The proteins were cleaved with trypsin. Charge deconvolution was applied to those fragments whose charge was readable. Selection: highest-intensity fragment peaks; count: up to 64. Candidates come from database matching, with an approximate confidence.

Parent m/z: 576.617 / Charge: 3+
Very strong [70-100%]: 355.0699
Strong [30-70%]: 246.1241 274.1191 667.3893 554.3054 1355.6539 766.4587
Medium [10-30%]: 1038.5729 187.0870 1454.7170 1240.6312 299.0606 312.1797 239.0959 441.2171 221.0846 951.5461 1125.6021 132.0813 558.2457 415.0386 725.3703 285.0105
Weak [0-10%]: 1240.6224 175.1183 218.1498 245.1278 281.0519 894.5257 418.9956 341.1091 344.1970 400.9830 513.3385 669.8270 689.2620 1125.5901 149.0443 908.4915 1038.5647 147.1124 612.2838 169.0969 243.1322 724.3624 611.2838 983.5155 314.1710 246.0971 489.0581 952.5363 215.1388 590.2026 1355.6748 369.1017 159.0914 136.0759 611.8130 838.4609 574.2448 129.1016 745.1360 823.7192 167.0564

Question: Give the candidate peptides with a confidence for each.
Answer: SWVDN(deam)SSGQVILEHR (prob. 0.99)

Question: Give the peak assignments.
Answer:
* 246.12 = a2+
* 274.12 = b2+
* 667.39 = y5+
* 554.31 = y4+
* 1355.65 = y12+
* 766.46 = y6+
* 1038.57 = y9+
* 1454.72 = y13+
* 1240.63 = y11+
* 312.18 = y2+
* 441.22 = y3+
* 951.55 = y8+
* 1125.60 = y10+
* 175.12 = y1+
* 894.53 = y7+
* 669.83 = y12-NH3++
* 243.13 = int LE
* 215.14 = int LE-CO
* 159.09 = immonium W
* 611.81 = y11-H2O++

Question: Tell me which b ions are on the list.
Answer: b2.

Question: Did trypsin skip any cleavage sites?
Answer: The peptide contains none.